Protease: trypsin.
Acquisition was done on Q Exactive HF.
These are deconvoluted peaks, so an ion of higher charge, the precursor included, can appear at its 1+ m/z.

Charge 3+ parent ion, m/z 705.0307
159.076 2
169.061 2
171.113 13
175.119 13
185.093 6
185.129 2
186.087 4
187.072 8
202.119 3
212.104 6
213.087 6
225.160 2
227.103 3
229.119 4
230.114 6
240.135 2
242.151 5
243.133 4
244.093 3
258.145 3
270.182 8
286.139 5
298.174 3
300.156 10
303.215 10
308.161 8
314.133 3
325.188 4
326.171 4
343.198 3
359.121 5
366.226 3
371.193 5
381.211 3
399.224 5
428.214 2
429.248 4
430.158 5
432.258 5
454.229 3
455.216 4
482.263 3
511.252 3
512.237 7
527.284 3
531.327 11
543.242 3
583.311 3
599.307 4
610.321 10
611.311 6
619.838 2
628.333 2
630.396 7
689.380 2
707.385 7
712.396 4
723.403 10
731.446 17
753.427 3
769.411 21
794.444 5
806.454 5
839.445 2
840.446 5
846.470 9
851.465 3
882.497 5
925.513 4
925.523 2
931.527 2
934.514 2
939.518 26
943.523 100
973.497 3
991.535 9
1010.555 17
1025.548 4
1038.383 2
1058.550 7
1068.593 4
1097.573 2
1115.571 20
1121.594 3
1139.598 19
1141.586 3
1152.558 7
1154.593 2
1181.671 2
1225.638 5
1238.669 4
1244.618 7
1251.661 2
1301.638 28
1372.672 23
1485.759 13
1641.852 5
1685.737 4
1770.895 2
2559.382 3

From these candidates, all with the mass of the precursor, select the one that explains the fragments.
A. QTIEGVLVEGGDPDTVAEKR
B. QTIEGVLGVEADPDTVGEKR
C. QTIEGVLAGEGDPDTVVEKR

It is C, QTIEGVLAGEGDPDTVVEKR. Counting the matched b and y ions gives 10 for A, 11 for B and 20 for C.

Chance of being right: 99%
What each peak is:
- y1, 175.119
- y2, 303.215
- y3, 432.258
- y4, 531.327
- y5, 630.396
- y6, 731.446
- y6^2, 366.226
- y7, 846.470
- y8, 943.523
- y9, 1058.550
- y10, 1115.571
- y11, 1244.618
- y12, 1301.638
- y13, 1372.672
- y14, 1485.759
- y16, 1641.852
- y17, 1770.895
- b2, 230.114
- b3, 343.198
- b6, 628.333
- y8-H2O, 925.513
- b2-H2O, 212.104
- b2-NH3, 213.087
- b3-H2O, 325.188
- b3-NH3, 326.171
- b4-H2O, 454.229
- b4-NH3, 455.216
- b5-H2O, 511.252
- b5-NH3, 512.237
- b6-H2O, 610.321
- b6-NH3, 611.311
- b7-H2O, 723.403
- b8-H2O, 794.444
- b9-H2O, 851.465
- b12-H2O, 1152.558
- a2, 202.119
- internal EG-CO, 159.076
- internal EG-H2O, 169.061
- internal LA, 185.129
- internal EG, 187.072
- internal VE, 229.119
- internal EK-H2O, 240.135
- internal LAG, 242.151
- internal IE, 243.133
- internal GEG, 244.093
- internal EK, 258.145
- internal GVL, 270.182
- internal EGV, 286.139
- internal IEG, 300.156
- internal PDT, 314.133
- internal GEGD, 359.121
- internal LAGE, 371.193
- internal IEGV, 399.224